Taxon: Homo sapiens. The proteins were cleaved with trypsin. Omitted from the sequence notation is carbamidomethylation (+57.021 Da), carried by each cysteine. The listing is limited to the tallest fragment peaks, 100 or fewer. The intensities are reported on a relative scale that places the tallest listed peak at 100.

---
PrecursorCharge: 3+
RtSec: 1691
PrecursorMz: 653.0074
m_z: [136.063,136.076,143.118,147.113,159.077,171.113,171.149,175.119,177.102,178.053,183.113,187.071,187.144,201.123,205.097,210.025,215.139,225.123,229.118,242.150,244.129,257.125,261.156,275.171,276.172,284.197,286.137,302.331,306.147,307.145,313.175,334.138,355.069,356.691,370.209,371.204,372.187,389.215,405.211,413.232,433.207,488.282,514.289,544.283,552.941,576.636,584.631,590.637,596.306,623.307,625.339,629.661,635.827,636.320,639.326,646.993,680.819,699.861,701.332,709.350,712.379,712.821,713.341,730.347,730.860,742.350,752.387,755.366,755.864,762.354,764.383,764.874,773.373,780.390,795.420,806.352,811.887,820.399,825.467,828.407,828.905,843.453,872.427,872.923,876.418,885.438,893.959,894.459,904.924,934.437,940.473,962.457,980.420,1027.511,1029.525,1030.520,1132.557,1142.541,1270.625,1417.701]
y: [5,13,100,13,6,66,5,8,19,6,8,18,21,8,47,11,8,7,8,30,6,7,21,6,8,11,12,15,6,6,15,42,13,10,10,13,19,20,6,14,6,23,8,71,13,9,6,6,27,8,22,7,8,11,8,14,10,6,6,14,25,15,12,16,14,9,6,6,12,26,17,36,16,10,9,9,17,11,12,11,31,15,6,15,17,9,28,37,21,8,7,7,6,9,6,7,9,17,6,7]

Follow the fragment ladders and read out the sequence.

The precursor ion (m/z 653.0074, charge 3+) has a neutral mass of 1956.000 Da.

y ions in order from the C-terminus, measured from water plus a proton (19.018):
y1 147.113: +128.095 = K
y2 261.156: +114.043 = N
y3 389.215: +128.059 = Q
y4 488.282: +99.067 = V
y5 625.339: +137.057 = H
y6 712.379: +87.040 = S
y7 825.467: +113.088 = L/I
y9 1027.511: +202.044 = maybe D + S; order not shown
y10 1142.541: +115.030 = D
y11 1270.625: +128.084 = K
y12 1417.701: +147.076 = F
The last y ion falls 539.31 short of MH+, which corresponds to residues left unassigned

b series, N-terminal end first, starting from the mass of a proton (1.007):
b2 171.113: +170.106 = maybe A + V, or G + L/I; order not shown
b3 284.197: +113.084 = L/I
b? 1132.557: +848.360 = residues left unassigned

From b 284.197, y 1417.701 and the neutral mass: 256.12 = maybe Q + Q

Combined: {170.106}L{256.12}FKD{202.044}LSHVQNK. These steps give only the mass of each gap. Each L may be isoleucine.

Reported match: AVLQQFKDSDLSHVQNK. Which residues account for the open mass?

AV accounts for the 170.106 gap (calc. 170.106).
QQ accounts for the 256.12 gap (calc. 256.117).
SD accounts for the 202.044 gap (calc. 202.059).
Peptide mass: 1956.006 Da (calculated).

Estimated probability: 0.99
Annotation: 143.12 a2 | 147.11 y1 | 171.11 b2 | 183.11 internal LS-H2O | 201.12 internal LS | 229.12 internal DL | 242.15 internal LQ | 244.13 y2-NH3 | 257.13 internal QQ | 261.16 y2 | 276.17 internal FK | 284.20 b3 | 313.18 y5^2 | 356.69 y6^2 | 370.21 internal LQQ | 371.20 y3-H2O | 372.19 y3-NH3 | 389.22 y3 | 413.23 y7^2 | 488.28 y4 | 596.31 y15^3 | 625.34 y5 | 635.83 y11^2 | 646.99 precursor-H2O^3 | 709.35 y12^2 | 712.38 y6 | 764.38 y13-H2O^2 | 764.87 y13-NH3^2 | 773.37 y13^2 | 825.47 y7 | 828.41 y14-H2O^2 | 828.91 y14-NH3^2 | 885.44 y15-NH3^2 | 893.96 y15^2 | 894.46 y15^2 iso1 | 940.47 y8 | 1027.51 y9 | 1132.56 b10 | 1142.54 y10 | 1270.63 y11 | 1417.70 y12